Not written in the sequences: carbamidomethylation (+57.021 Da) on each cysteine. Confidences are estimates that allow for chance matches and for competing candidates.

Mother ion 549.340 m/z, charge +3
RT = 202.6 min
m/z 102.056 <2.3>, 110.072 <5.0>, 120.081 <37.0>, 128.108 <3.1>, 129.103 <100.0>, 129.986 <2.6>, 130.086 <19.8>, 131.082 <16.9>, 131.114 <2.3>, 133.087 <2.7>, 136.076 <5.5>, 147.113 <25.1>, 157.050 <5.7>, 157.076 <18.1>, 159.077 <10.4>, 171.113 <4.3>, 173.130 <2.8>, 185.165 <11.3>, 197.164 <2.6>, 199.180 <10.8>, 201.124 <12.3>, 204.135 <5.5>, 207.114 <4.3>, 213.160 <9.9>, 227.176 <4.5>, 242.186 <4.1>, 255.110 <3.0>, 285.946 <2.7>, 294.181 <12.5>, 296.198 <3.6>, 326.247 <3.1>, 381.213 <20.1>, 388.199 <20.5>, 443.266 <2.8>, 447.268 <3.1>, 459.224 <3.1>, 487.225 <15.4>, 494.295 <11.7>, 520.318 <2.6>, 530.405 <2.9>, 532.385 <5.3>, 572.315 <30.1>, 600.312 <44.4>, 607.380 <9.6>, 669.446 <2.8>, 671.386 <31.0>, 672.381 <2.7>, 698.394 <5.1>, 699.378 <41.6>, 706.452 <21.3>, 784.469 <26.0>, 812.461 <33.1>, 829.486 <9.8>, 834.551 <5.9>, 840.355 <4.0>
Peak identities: y1 = 147.113 | y2 = 294.181 | y3 = 381.213 | y4 = 494.295 | y5 = 607.380 | y6 = 706.452 | y7 = 834.551 | b5 = 487.225 | b6 = 600.312 | b7 = 699.378 | b8 = 812.461 | b10^2 = 520.318 | y1-18 = 129.103 | y1-17 = 130.086 | b2-17 = 255.110 | a6 = 572.315 | a7 = 671.386 | a8 = 784.469 | int SI-28 = 173.130 | int IV-28 = 185.165 | int LI-28 = 199.180 | int SI = 201.124 | int IV = 213.160 | int LI = 227.176 | int LK = 242.186 | immonium F = 120.081
Proposed sequence: DRAGSIVLKVLISFK, high, 99%
Chemical formula: C76H132N20O20 | Calculated mass: 1644.9927 Da | Explained intensity: 77% | Bond coverage: 10 of 14 | Observed mass: 1644.998 Da | Order not shown by the fragments: D1-S5

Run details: Source organism: Homo sapiens. Sample conditions: material: peripheral blood mononuclear cells; treatment: untreated control; extract: cytoplasmic proteins; method: LC-MS/MS, Q Exactive. Proteolysis: trypsin. Fragmentation type: HCD.